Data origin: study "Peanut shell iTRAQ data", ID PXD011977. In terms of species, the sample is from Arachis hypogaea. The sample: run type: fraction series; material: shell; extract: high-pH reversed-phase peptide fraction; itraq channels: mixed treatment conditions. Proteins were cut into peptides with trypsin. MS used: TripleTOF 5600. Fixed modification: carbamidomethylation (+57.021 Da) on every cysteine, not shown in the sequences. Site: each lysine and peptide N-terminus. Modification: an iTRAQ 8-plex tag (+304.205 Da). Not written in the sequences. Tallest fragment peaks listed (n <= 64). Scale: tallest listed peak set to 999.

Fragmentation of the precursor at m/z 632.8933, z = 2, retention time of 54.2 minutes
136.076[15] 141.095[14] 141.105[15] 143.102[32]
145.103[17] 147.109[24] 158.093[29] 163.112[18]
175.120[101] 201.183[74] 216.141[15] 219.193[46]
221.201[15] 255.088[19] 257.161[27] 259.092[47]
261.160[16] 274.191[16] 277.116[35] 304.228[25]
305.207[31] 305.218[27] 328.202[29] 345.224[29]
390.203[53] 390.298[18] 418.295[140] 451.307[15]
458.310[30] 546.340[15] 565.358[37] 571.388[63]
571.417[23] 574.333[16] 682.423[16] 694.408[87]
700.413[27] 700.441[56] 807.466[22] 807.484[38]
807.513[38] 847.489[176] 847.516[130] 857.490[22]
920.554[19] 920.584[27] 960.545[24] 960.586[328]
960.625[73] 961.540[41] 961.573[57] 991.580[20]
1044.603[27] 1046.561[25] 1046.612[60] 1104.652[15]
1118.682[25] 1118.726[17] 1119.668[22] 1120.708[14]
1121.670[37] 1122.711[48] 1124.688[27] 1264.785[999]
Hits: {"IFEILAVR": "99%"}
PTMs: only the fixed ones | Elemental formula: C53[13C]7H101N14[15N]O14 | Error: -10.8 ppm | Explained intensity: 25% | Backbone bonds with an ion: 7 of 7 | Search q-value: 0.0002 | Neutral mass: 1263.772 Da | Residues the ladder does not order: none
Annotated peaks:
y1-17 158.093
y1 175.120
y2-17 257.161
y2 274.191
y3-17 328.202
y3 345.224
int(FEI) 390.203
a1 390.298
b1 418.295
y4 458.310
b2 565.358
y5 571.388
y6-18 682.423
b3 694.408
y6 700.441
b4 807.484
y7 847.516
b5 920.584